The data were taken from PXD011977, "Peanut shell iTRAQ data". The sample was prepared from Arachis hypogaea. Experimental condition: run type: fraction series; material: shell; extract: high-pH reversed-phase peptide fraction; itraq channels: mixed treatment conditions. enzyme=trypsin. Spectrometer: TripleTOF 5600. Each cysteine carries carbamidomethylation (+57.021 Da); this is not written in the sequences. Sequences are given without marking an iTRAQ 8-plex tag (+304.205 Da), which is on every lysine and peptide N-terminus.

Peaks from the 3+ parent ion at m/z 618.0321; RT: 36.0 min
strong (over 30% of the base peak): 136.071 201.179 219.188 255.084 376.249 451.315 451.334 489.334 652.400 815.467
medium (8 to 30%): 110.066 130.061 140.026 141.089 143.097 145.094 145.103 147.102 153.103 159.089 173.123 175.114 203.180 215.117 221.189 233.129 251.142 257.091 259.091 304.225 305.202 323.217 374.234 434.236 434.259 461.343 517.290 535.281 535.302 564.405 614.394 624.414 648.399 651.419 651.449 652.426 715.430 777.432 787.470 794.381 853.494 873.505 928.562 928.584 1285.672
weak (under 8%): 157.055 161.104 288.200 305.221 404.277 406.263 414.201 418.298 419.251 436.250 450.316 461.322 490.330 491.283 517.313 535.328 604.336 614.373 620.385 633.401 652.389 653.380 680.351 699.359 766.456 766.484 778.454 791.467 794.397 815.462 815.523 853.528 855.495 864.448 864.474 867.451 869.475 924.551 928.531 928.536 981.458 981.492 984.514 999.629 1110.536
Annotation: b1 376.249, y1 451.315, a2 461.343, b2 489.334, y2 564.405, a3 624.414, b3 652.400, y4 766.456, a4 787.470, b4 815.462, y5 853.494, b5 928.536
Best hit: AIYYLASDSLK, probability 0.99
Modifications: only the fixed ones; Formula: C72[13C]14H138N18[15N]2O24; Error: +7.6 ppm; Bond coverage: 9 of 10; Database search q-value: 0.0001; Observed mass: 1851.074 Da; Residues the ladder does not order: D8-S9